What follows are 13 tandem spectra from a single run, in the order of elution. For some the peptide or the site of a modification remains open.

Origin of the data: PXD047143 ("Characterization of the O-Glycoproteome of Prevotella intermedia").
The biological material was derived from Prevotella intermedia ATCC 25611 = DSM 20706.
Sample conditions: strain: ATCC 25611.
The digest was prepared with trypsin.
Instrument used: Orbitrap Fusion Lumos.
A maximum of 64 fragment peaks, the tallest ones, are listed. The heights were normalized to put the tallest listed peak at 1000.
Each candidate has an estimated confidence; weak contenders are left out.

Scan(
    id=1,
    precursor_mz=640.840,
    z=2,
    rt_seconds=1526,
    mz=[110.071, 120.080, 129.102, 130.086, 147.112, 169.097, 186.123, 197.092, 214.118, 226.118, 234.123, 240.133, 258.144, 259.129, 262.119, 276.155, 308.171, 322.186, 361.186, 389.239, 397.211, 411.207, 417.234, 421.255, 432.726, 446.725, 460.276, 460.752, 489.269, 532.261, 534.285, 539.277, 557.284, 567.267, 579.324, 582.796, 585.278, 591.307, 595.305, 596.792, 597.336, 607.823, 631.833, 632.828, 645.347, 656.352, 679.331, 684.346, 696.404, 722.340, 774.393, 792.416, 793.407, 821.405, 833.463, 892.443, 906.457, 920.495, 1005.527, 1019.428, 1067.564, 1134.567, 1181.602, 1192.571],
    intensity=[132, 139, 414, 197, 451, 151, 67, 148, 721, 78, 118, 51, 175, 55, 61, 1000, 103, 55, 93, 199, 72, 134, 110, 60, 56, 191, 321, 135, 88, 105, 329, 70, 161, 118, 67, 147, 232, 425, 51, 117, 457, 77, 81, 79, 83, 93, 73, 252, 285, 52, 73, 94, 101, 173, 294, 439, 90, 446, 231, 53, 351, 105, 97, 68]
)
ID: none found

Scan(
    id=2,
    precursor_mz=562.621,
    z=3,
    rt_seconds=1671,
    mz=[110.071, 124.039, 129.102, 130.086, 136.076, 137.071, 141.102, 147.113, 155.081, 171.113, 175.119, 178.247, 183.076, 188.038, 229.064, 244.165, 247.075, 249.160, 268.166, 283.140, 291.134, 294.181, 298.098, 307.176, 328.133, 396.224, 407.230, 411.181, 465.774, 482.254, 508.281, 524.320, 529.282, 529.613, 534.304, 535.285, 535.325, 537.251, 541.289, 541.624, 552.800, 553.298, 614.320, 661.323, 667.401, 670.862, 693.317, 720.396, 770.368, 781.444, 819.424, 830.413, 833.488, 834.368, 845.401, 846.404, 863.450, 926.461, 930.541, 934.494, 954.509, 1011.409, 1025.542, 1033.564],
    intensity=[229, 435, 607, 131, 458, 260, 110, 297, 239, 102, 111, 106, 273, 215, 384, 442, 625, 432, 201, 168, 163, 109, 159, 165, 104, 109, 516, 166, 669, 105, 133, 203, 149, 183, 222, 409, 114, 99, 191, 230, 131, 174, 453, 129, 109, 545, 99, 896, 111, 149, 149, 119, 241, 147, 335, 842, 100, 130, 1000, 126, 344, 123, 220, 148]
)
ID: (+42.01)-GM(+15.99)VLC(+57.02)HPGQIKPYK (prob. 0.80)
Annotation: 110.071 -> immonium H; 129.102 -> y1-H2O; 130.086 -> y1-NH3; 136.076 -> immonium Y; 147.113 -> y1; 155.081 -> internal-PG; 183.076 -> b2-CH4SO; 229.064 -> b2-H2O; 247.075 -> b2; 268.166 -> y4²⁺; 283.140 -> internal-PGQ; 298.098 -> internal-C(+57.02)H; 328.133 -> b3-H2O; 396.224 -> internal-PGQI; 407.230 -> y3; 411.181 -> internal-LC(+57.02)H; 465.774 -> y8²⁺; 524.320 -> internal-PGQIK; 529.613 -> y13³⁺; 534.304 -> y9²⁺; 535.325 -> y4; 541.289 -> p-CH4SO³⁺; 541.624 -> p-CH4SO³⁺ iso1; 614.320 -> y10²⁺; 670.862 -> y11²⁺; 720.396 -> y12²⁺; 833.488 -> y7; 930.541 -> y8

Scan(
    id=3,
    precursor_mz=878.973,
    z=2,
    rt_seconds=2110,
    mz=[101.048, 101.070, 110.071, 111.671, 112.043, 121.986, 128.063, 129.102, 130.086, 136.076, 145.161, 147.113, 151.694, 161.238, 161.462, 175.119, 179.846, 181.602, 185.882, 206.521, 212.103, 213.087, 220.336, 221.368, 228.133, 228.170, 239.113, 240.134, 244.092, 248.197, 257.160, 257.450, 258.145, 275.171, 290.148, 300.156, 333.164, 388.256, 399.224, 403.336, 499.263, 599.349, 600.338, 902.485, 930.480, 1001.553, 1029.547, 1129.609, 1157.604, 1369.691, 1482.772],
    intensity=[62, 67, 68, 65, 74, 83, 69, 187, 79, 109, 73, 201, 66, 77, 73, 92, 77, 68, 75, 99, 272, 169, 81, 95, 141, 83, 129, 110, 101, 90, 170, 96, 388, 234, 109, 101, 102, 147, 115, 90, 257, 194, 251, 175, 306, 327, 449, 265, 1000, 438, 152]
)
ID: NRIDQFGVVQPN(+0.98)IQK (prob. 0.98)
Annotation: 101.070 -> immonium Q; 129.102 -> y1-H2O; 130.086 -> y1-NH3; 147.113 -> y1; 213.087 -> internal-PN(+0.98); 228.133 -> internal-VQ; 244.092 -> internal-DQ; 257.160 -> y2-H2O; 258.145 -> y2-NH3; 275.171 -> y2; 388.256 -> y3; 499.263 -> b4; 600.338 -> y5; 902.485 -> a8; 930.480 -> b8; 1001.553 -> a9; 1029.547 -> b9; 1129.609 -> a10; 1157.604 -> b10; 1369.691 -> b12; 1482.772 -> b13

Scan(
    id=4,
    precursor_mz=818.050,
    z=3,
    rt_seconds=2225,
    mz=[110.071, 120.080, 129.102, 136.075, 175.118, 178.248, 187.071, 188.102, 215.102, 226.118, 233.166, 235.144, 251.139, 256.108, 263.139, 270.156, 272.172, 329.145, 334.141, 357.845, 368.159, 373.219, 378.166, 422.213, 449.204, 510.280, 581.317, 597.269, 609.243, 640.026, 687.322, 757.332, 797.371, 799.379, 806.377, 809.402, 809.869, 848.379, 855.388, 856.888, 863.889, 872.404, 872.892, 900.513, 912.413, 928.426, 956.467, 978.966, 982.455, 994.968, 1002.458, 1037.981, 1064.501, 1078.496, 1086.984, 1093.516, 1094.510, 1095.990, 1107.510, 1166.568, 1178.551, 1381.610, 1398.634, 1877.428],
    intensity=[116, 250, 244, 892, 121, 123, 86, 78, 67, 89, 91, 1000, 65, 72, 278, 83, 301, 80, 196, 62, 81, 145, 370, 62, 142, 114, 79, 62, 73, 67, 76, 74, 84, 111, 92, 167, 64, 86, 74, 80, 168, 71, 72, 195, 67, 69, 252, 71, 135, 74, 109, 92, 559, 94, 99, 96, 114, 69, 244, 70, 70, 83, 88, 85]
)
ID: no reliable match

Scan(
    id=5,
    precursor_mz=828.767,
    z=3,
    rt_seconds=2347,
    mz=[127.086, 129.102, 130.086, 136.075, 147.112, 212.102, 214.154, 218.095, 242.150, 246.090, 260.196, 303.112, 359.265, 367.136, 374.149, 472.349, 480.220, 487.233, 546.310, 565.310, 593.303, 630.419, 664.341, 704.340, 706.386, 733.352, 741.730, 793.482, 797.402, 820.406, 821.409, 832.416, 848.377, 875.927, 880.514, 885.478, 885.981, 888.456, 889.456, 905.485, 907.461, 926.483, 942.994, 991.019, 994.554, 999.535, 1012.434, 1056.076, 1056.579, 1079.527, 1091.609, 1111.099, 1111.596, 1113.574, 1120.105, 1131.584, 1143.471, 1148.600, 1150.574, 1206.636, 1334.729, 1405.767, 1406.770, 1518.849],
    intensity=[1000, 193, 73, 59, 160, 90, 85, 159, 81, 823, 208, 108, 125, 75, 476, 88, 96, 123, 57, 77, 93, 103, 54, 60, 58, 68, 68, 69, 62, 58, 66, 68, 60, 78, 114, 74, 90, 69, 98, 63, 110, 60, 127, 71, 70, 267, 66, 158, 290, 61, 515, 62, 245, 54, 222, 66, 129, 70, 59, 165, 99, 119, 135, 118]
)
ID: (+43.01)-AMQIIDNHLAKDPNSYSALVLK (prob. 0.85)
Annotation: 129.102 -> y1-H2O; 130.086 -> y1-NH3; 136.075 -> immonium Y; 147.112 -> y1; 212.102 -> internal-PN; 214.154 -> internal-QI-CO; 218.095 -> a2; 242.150 -> internal-QI; 246.090 -> b2; 260.196 -> y2; 359.265 -> y3; 367.136 -> internal-DNH; 374.149 -> b3; 472.349 -> y4; 480.220 -> internal-IDNH; 487.233 -> b4; 546.310 -> y10²⁺; 630.419 -> y6; 793.482 -> y7; 880.514 -> y8; 885.478 -> y16²⁺; 885.981 -> y16²⁺ iso1; 942.994 -> y17²⁺; 991.019 -> y18-NH3²⁺; 994.554 -> y9; 999.535 -> y18²⁺; 1056.076 -> y19²⁺; 1056.579 -> y19²⁺ iso1; 1079.527 -> b9; 1091.609 -> y10; 1111.099 -> y20-H2O²⁺; 1111.596 -> y20-NH3²⁺; 1120.105 -> y20²⁺; 1150.574 -> b10; 1206.636 -> y11; 1334.729 -> y12; 1405.767 -> y13; 1406.770 -> y13 iso1; 1518.849 -> y14

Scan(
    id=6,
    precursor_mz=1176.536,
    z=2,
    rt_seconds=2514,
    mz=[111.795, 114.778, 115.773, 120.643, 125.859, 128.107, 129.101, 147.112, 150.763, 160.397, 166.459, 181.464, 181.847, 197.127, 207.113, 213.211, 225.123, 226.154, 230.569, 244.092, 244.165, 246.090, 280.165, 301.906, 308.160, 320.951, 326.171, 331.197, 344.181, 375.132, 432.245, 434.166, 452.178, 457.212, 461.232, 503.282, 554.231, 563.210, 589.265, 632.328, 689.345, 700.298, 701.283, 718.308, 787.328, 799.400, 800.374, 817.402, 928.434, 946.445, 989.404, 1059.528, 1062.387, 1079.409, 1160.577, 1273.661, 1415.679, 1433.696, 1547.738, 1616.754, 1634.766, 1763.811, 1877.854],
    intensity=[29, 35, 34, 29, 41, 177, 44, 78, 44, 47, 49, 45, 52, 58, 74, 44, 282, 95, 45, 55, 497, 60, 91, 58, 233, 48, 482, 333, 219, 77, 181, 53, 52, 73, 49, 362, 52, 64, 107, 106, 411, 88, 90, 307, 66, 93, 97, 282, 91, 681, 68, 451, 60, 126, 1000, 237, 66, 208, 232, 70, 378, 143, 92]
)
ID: (+42.01)-LSTMNESNC(+57.02)ITLEQGEATSPK (prob. 0.70)
Annotation: 128.107 -> a1; 129.101 -> y1-H2O; 147.112 -> y1; 225.123 -> b2-H2O; 226.154 -> y2-H2O; 244.092 -> internal-NE; 244.165 -> y2; 246.090 -> internal-MN; 326.171 -> b3-H2O; 331.197 -> y3; 344.181 -> b3; 375.132 -> internal-MNE; 432.245 -> y4; 434.166 -> internal-STMN; 457.212 -> b4-H2O; 503.282 -> y5; 589.265 -> b5; 632.328 -> y6; 689.345 -> y7; 700.298 -> b6-H2O; 701.283 -> b6-NH3; 718.308 -> b6; 787.328 -> b7-H2O; 799.400 -> y8-H2O; 800.374 -> y8-NH3; 817.402 -> y8; 928.434 -> y9-H2O; 946.445 -> y9; 1059.528 -> y10; 1062.387 -> b9-NH3; 1079.409 -> b9; 1160.577 -> y11; 1273.661 -> y12; 1415.679 -> y13-H2O; 1433.696 -> y13; 1547.738 -> y14; 1616.754 -> y15-H2O; 1634.766 -> y15; 1763.811 -> y16; 1877.854 -> y17

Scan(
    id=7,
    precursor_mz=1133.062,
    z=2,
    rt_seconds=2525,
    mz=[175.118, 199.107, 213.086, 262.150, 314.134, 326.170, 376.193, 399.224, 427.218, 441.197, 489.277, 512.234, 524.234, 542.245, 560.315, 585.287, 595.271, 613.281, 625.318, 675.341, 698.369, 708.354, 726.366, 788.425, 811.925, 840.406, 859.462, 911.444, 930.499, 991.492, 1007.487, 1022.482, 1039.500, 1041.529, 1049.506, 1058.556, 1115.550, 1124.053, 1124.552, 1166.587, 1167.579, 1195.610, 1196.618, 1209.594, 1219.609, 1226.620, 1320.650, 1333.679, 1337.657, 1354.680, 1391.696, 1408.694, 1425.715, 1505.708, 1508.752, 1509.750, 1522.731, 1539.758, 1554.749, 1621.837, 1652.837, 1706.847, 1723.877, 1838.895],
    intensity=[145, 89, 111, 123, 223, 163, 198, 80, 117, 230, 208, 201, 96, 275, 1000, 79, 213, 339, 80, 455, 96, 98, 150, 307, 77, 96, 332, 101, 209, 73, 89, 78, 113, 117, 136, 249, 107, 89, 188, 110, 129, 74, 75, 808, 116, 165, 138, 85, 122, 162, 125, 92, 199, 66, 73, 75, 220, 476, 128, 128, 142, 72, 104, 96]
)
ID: not identified

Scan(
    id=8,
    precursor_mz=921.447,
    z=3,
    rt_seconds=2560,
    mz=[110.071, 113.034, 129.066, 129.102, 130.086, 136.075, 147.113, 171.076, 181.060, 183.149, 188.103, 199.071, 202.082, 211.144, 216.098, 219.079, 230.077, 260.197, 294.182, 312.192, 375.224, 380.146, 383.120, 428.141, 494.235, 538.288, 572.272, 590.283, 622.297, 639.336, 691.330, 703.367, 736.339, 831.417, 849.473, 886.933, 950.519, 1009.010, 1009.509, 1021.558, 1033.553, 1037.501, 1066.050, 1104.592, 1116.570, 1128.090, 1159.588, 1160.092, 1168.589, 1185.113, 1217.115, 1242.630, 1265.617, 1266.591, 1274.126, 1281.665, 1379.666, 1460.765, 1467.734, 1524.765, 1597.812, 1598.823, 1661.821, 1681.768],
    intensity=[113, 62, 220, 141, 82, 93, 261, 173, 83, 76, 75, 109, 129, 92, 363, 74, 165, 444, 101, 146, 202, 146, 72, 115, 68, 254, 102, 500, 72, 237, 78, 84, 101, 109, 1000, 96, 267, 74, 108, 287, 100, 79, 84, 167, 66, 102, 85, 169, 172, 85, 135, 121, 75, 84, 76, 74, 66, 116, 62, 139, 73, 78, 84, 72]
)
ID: TNNNSTLN(+0.98)LQHGGEIM(+15.99)ATPLTYDIK (prob. 0.50); or TNNN(+0.98)STLNLQHGGEIM(+15.99)ATPLTYDIK (prob. 0.30); or TNNNSTLNLQ(+0.98)HGGEIM(+15.99)ATPLTYDIK (prob. 0.10)
Annotation under the best match: 110.071 -> immonium H; 129.102 -> y1-H2O; 130.086 -> y1-NH3; 136.075 -> immonium Y; 147.113 -> y1; 183.149 -> internal-PL-CO; 188.103 -> a2; 199.071 -> b2-NH3; 202.082 -> internal-NS; 211.144 -> internal-PL; 216.098 -> b2; 219.079 -> internal-M(+15.99)A; 260.197 -> y2; 294.182 -> internal-TPL-H2O; 312.192 -> internal-TPL; 375.224 -> y3; 380.146 -> internal-TYD; 494.235 -> internal-N(+0.98)LQH; 538.288 -> y4; 590.283 -> internal-PLTYD; 639.336 -> y5; 703.367 -> internal-PLTYDI; 831.417 -> y15²⁺; 849.473 -> y7; 886.933 -> y16-NH3²⁺; 950.519 -> y8; 1009.509 -> y18²⁺; 1021.558 -> y9; 1066.050 -> y19²⁺; 1104.592 -> y10-CH4SO; 1116.570 -> y20²⁺; 1128.090 -> y21-CH4SO²⁺; 1160.092 -> y21²⁺; 1168.589 -> y10; 1185.113 -> y22-CH4SO²⁺; 1217.115 -> y22²⁺; 1265.617 -> y23-NH3²⁺; 1274.126 -> y23²⁺; 1281.665 -> y11; 1460.765 -> y14-CH4SO; 1467.734 -> y13; 1524.765 -> y14; 1661.821 -> y15

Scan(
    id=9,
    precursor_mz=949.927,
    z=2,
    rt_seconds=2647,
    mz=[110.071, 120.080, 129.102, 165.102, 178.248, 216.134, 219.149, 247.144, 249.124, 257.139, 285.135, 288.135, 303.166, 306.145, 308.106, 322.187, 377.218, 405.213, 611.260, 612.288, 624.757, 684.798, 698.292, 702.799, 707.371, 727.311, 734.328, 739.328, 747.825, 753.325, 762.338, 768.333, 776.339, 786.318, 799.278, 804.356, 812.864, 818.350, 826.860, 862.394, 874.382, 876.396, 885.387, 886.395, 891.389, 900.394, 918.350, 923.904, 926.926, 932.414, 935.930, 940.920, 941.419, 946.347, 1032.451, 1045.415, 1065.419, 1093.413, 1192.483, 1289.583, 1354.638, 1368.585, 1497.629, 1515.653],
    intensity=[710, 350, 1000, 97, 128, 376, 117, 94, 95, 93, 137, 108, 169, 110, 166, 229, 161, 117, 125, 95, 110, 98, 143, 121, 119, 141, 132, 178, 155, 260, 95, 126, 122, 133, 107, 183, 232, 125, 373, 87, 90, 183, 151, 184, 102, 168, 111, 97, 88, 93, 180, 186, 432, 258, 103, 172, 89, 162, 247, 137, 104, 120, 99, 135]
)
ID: none found

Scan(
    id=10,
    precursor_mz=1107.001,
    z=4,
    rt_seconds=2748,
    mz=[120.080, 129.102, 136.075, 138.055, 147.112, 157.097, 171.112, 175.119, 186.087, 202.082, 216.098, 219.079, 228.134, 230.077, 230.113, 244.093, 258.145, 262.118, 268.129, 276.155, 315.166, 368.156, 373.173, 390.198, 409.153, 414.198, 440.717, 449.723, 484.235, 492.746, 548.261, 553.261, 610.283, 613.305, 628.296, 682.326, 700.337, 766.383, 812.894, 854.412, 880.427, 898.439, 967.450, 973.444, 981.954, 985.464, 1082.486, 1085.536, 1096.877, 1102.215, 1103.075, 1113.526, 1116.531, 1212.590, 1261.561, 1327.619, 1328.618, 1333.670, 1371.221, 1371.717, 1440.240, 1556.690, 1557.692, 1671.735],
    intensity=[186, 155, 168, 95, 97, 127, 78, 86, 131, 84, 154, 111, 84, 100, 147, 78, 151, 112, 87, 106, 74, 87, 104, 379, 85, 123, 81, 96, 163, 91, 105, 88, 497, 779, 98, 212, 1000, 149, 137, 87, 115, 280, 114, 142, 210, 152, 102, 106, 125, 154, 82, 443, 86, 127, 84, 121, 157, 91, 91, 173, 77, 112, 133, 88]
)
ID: RVGANDSPTSQVDNDNKYW(+15.99)ITQGQAMFNLSNMLCGYNEK (prob. 0.65); or RVGANDSPTSQVDNDNKYWITQGQAMFNLSNM(+15.99)LCGYNEK (prob. 0.15); or RVGANDSPTSQVDNDNKYWITQGQAM(+15.99)FNLSNMLCGYNEK (prob. 0.10)
Annotation under the best match: 120.080 -> b2-NH3²⁺; 129.102 -> y1-H2O; 136.075 -> immonium Y; 147.112 -> y1; 157.097 -> internal-VG; 186.087 -> internal-AN; 202.082 -> internal-SN; 216.098 -> internal-SQ; 228.134 -> internal-QV; 230.077 -> internal-ND; 230.113 -> internal-TQ; 244.093 -> internal-NE; 258.145 -> y2-H2O; 262.118 -> internal-FN; 268.129 -> y4-H2O²⁺; 276.155 -> y2; 315.166 -> internal-SQV; 373.173 -> y3-NH3; 390.198 -> y3; 414.198 -> internal-PTSQ; 440.717 -> b9-H2O²⁺; 449.723 -> b9²⁺; 484.235 -> b10-H2O²⁺; 548.261 -> b11-H2O²⁺; 553.261 -> y4; 610.283 -> y5; 613.305 -> b6; 628.296 -> internal-PTSQVD; 682.326 -> b7-H2O; 700.337 -> b7; 880.427 -> b9-H2O; 898.439 -> b9; 967.450 -> b10-H2O; 985.464 -> b10; 1082.486 -> b19²⁺; 1085.536 -> a11; 1113.526 -> b11; 1212.590 -> b12; 1327.619 -> b13; 1328.618 -> b13 iso1; 1556.690 -> b15; 1557.692 -> b15 iso1

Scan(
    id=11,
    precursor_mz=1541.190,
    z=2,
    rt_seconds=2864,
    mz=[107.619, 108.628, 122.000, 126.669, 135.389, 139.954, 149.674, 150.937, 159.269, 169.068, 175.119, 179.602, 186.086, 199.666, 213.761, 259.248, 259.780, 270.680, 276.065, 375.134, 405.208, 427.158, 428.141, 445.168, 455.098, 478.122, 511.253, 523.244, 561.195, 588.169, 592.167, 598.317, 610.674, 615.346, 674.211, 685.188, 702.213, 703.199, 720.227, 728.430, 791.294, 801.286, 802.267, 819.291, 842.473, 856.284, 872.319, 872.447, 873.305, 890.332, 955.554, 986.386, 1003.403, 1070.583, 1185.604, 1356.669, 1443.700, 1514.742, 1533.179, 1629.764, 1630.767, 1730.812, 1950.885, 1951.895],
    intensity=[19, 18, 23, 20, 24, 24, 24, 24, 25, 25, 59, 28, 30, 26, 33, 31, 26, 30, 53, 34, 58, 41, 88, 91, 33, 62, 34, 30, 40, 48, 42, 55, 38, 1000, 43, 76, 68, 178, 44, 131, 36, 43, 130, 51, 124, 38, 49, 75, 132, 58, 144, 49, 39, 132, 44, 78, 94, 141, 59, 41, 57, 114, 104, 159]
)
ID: QNSDC(+57.02)DVAIQGYTDASGNDDINIPLSE(+14.02)R (prob. 0.90)
Annotation: 175.119 -> y1; 186.086 -> internal-QG; 276.065 -> internal-DC(+57.02); 375.134 -> internal-C(+57.02)DV; 405.208 -> y3; 427.158 -> b4-H2O; 428.141 -> b4-NH3; 445.168 -> b4; 478.122 -> internal-SDC(+57.02)D; 588.169 -> b5-NH3; 598.317 -> y5-NH3; 615.346 -> y5; 702.213 -> b6-H2O; 703.199 -> b6-NH3; 720.227 -> b6; 728.430 -> y6; 791.294 -> a7; 801.286 -> b7-H2O; 802.267 -> b7-NH3; 819.291 -> b7; 842.473 -> y7; 872.319 -> b8-H2O; 873.305 -> b8-NH3; 890.332 -> b8; 955.554 -> y8; 986.386 -> b9-NH3; 1003.403 -> b9; 1070.583 -> y9; 1185.604 -> y10; 1356.669 -> y12; 1443.700 -> y13; 1514.742 -> y14; 1629.764 -> y15; 1630.767 -> y15 iso1; 1730.812 -> y16; 1950.885 -> y18; 1951.895 -> y18 iso1

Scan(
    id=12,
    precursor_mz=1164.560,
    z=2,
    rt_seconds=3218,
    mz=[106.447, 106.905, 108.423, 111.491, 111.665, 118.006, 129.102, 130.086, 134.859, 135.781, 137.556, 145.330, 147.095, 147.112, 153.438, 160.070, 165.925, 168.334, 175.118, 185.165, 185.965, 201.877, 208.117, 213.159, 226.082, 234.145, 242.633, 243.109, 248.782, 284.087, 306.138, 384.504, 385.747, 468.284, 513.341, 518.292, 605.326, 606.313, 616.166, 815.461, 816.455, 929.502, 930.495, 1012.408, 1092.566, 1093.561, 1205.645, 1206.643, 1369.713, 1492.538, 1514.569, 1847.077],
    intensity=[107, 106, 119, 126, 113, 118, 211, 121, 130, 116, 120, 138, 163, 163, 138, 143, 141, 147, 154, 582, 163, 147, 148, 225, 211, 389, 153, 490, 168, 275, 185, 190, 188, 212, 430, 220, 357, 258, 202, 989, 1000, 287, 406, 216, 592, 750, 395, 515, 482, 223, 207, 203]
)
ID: IVEGDDGC(+57.02)LYIYN(+0.98)PLSGLNSK (prob. 0.95)
Annotation: 129.102 -> y1-H2O; 130.086 -> y1-NH3; 147.112 -> y1; 185.165 -> a2; 213.159 -> b2; 234.145 -> y2; 468.284 -> internal-PLSGL; 518.292 -> y5; 605.326 -> y6; 815.461 -> y8; 930.495 -> y9; 1093.561 -> y10; 1206.643 -> y11; 1369.713 -> y12

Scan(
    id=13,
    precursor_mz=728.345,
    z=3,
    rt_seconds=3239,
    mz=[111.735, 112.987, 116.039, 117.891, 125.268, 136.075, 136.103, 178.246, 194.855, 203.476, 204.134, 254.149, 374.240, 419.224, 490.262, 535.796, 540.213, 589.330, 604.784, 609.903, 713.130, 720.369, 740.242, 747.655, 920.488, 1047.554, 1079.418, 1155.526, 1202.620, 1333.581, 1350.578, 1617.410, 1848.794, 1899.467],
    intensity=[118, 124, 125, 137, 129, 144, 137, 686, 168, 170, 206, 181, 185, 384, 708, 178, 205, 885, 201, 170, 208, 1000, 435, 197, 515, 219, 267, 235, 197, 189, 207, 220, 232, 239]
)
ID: VSDQDGNPIELASIMVASQGK plus an aluminium ion in place of three protons (+23.958 Da), site not determined (prob. 0.40)
Annotation: 204.134 -> y2; 419.224 -> y4; 490.262 -> y5; 589.330 -> y6; 720.369 -> y7; 740.242 -> b7; 920.488 -> y9; 1079.418 -> b10; 1350.578 -> b13